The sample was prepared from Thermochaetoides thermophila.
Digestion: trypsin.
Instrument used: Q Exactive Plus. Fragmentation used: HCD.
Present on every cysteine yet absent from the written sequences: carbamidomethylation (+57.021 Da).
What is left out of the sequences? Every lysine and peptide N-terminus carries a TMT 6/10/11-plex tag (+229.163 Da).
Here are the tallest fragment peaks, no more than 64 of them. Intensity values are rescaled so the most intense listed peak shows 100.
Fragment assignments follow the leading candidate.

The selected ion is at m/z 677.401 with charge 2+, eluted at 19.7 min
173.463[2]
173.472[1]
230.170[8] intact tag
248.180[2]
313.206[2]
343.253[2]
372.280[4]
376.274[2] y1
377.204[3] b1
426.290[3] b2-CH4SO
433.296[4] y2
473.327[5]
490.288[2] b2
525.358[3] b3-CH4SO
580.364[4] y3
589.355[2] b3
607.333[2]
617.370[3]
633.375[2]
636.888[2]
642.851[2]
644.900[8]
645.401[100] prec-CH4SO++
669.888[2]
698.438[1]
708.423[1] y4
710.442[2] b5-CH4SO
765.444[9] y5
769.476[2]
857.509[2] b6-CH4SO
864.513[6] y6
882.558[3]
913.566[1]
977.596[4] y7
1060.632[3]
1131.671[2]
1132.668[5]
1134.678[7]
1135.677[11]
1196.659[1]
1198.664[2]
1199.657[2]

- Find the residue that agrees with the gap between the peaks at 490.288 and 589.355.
  The separation is 99.067, consistent with valine (V) at residue mass 99.068.

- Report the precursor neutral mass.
  First m/z − 1.00728, then × 2: 1352.787 Da.

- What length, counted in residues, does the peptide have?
  8 residues long.

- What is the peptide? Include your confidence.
  * M[+15.9949]IVGQFGK: 0.99
Apparently also in the isolation window: LVQQALPK, 2+, precursor 677.94. Ions: y2 473.327, b4 698.438, b5 769.476, b6 882.558, y6 913.566